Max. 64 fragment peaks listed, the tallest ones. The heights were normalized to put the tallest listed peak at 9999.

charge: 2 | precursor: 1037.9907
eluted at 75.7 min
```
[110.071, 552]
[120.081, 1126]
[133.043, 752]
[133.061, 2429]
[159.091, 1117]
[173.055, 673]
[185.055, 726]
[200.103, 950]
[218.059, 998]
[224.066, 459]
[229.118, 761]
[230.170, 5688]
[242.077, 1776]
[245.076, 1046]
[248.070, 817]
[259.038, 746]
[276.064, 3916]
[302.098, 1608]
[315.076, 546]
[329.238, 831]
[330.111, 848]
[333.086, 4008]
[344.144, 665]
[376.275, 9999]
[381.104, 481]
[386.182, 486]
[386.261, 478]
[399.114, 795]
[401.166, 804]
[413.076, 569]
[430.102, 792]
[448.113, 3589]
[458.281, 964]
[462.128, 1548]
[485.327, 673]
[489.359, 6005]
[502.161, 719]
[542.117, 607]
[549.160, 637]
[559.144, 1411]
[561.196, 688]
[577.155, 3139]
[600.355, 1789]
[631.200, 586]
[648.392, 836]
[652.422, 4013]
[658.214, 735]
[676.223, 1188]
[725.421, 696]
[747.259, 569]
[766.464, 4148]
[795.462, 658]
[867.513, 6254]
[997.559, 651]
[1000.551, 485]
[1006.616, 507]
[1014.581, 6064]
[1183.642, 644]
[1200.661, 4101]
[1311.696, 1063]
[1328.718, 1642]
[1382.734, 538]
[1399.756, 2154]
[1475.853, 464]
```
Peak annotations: y1 376.275 | y2 489.359 | y3 652.422 | y4 766.464 | y5 867.513 | y6 1014.581 | y7 1200.661 | y8 1328.718 | y9 1399.756 | b2 276.064 | b3 333.086 | b4 448.113 | b5 577.155 | b6 676.223 | b7 747.259 | y6-NH3 997.559 | y7-NH3 1183.642 | y8-NH3 1311.696 | y9-NH3 1382.734 | b3-H2O 315.076 | b4-H2O 430.102 | b5-H2O 559.144 | b6-H2O 658.214 | a2 248.070 | a5 549.160 | int GD 173.055 | int AQ 200.103 | int C[Carbamidomethyl]G 218.059 | int EV 229.118 | int DE 245.076 | int GDE 302.098 | int DEV 344.144 | int AQW 386.182 | int GDEV 401.166 | int C[Carbamidomethyl]GDE 462.128 | F immonium 120.081 | C(cam) immonium 133.043 | W immonium 159.091 | whole tag 230.170
Ranked matches:
1. DC[Carbamidomethyl]GDEVAQWFTNYLK[TMT6plex]: very strong, 99%
Modifications: carbamidomethylation on C2 and a TMT 6/10/11-plex tag on K15; Calculated mass: 2073.9669 Da; Cleavages seen: 13 of 14; Source protein: Mitochondrial amidoxime reducing component 2 (Mtarc2, Q922Q1); Order taken from the database: D1-C2

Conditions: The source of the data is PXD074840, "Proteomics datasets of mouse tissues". Species: Mus musculus. Recorded for this sample: strain: C57BL/6N; sex: male and female mixed in TMT set. Digestion of the proteins employed trypsin. Data were collected with HCD fragmentation on Orbitrap Exploris 240.